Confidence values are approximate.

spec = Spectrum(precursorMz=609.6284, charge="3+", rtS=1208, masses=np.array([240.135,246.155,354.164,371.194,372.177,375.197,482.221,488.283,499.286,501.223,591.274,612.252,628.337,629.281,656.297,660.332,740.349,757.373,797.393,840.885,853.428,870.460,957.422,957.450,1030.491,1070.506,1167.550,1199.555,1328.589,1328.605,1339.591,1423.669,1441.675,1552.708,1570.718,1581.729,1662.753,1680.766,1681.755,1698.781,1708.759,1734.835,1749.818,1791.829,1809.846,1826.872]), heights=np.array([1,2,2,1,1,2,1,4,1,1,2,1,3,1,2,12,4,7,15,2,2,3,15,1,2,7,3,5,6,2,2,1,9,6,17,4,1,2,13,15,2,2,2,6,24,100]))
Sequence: KQELEEIC[+57.0215]HD[+57.0215]LEAR
Confidence in the match: probable
Mods: carbamidomethylation on C8 and carbamidomethylation on D10
Theoretical neutral mass: 1825.8629 Da
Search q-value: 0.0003
Source protein: Myosin-9 (Myh9, Q8VDD5)
Species: Mus musculus
Fragment assignments: 240.14: b2-NH3, 246.16: y2, 354.16: internal-ELE-H2O, 371.19: internal-QEL, 372.18: internal-ELE, 375.20: y3, 488.28: y4, 499.29: b4, 501.22: internal-ELEE, 591.27: y9-H2O^2, 628.34: b5, 660.33: y5, 740.35: b6-NH3, 757.37: b6, 797.39: y6, 840.89: y13-H2O^2, 853.43: b7-NH3, 870.46: b7, 957.42: y7, 1030.49: b8, 1070.51: y8, 1167.55: b9, 1199.56: y9, 1328.59: y10, 1339.59: b10, 1423.67: y11-H2O, 1441.68: y11, 1552.71: y12-H2O, 1570.72: y12, 1581.73: b12, 1680.77: y13-H2O, 1681.76: y13-NH3, 1698.78: y13, 1826.87: p

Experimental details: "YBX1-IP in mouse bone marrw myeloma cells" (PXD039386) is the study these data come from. The sample was sourced from Mus musculus. The peptides come from proteins digested with trypsin. Acquisition details: instrument Q Exactive HF, fragmentation CID.